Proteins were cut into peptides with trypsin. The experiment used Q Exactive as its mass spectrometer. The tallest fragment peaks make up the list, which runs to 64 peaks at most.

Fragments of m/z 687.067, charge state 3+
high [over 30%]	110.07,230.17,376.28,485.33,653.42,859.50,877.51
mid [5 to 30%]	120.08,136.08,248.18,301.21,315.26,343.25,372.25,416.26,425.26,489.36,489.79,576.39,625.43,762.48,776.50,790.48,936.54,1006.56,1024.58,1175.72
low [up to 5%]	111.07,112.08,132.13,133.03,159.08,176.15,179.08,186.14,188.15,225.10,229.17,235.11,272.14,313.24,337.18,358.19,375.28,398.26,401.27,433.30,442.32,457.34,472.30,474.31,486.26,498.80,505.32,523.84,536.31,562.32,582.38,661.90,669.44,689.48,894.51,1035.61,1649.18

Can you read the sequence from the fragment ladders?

Neutral precursor mass: 2058.179 Da, from m/z 687.067 at charge 3+.

Start at 19.018 (water plus a proton) and follow the y series from the C-terminus:
y1 376.28: +357.26 = K(+229.16)
y2 489.36: +113.08 = L/I
y3 576.39: +87.03 = S
y4 689.48: +113.09 = L/I
y5 776.50: +87.02 = S
y6 936.54: +160.04 = C(+57.02)
y7 1035.61: +99.07 = V
The whole peptide (MH+) lies 1023.58 above the last y ion, matching a stretch that the mass alone does not identify

b ions in order from the N-terminus, measured from a proton (1.007):
b1 301.21: +300.20 = A with the terminal +229.16
b2 372.25: +71.04 = A
b3 485.33: +113.08 = L/I
b4 582.38: +97.05 = P
b5 653.42: +71.04 = A
b6 790.48: +137.06 = H
b7 877.51: +87.03 = S
b8 1024.58: +147.07 = F

Result: [TMT6plex]-AALPAHSFVC[Carbamidomethyl]SLSLK[TMT6plex], 2058.170 Da (calculated). Caveat: nothing in these steps tells L from I.

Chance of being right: 99%
Annotated peaks:
- 110.07: immonium H
- 230.17: whole tag
- 653.42: b5
- 859.50: b7-H2O
- 376.28: y1
- 877.51: b7
- 485.33: b3
- 790.48: b6
- 576.39: y3
- 120.08: immonium F
- 372.25: b2
- 936.54: y6
- 489.36: y2
- 762.48: a6
- 1006.56: b8-H2O
- 776.50: y5
- 625.43: a5
- 301.21: b1
- 1024.58: b8
- 582.38: b4
- 689.48: y4
- 562.32: b9 2+
- 235.11: SF internal
- 1035.61: y7
- 225.10: HS internal
- 457.34: a3